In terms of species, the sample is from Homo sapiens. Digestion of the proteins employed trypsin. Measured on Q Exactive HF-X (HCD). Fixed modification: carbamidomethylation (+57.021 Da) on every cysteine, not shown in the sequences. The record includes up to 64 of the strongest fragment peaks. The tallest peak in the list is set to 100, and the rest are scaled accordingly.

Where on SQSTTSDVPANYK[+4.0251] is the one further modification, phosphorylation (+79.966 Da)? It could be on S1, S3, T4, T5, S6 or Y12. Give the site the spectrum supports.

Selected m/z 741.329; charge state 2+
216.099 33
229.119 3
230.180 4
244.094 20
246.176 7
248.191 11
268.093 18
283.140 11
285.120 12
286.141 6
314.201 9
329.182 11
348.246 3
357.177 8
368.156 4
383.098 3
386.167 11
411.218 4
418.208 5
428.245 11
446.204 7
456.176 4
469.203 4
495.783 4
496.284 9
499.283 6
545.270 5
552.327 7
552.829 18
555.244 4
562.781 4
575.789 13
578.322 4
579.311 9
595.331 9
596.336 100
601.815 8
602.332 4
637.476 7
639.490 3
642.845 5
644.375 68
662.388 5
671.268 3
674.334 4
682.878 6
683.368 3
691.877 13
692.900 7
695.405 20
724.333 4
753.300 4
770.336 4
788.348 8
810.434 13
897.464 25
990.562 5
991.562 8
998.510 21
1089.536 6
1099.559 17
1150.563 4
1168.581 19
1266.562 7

Agreement with b3 at 383.098 and y10 at 1099.559 is found for S3 but not for T4. The modification must be on S3, not on S1, to fit b2 at 216.099 and y11 at 1266.562. Fits S3, not T5: b3 at 383.098, y9 at 998.510 and y10 at 1099.559. The site turns out to be S3: SQS[+79.9663]TTSDVPANYK[+4.0251].

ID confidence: 99%
Identified fragments: y2 314.201, y3 428.245, y4 499.283, y5 596.336, y6 695.405, y7 810.434, y8 897.464, y9 998.510, y10 1099.559, y11 1266.562, b2 216.099, b3 383.098, y3-NH3 411.218, y5-NH3 579.311, y11-H3PO4 1168.581, b3-H3PO4 285.120, b4-H3PO4 386.167, b8-H3PO4 788.348, internal PAN 283.140, internal PANY 446.204